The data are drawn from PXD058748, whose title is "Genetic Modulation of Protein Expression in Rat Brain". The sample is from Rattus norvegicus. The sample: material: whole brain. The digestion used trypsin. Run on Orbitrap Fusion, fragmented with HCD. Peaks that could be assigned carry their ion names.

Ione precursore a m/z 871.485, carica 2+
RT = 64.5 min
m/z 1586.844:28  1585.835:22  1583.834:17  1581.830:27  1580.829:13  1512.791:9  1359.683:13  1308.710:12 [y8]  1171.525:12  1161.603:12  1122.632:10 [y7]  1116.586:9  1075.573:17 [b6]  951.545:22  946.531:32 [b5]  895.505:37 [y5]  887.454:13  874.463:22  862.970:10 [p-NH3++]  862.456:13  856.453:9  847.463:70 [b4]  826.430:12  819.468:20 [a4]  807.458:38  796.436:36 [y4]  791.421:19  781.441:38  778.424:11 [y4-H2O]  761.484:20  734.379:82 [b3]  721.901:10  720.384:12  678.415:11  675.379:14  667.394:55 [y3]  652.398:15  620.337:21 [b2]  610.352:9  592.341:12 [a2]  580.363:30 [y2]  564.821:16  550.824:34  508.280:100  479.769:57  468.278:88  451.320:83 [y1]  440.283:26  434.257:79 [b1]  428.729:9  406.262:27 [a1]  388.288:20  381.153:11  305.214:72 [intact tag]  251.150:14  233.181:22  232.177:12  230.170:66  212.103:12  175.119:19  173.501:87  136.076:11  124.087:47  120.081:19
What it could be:
1. (tmtpro)-EWNIVESEK(tmtpro), probability 99%
Modifications: a TMTpro tag on the N-terminus and a TMTpro tag on K9
Elemental formula: C66[13C]14H126N14[15N]4O24
Bond coverage: 8 of 8
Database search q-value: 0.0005
Order not fixed by the main ion series: none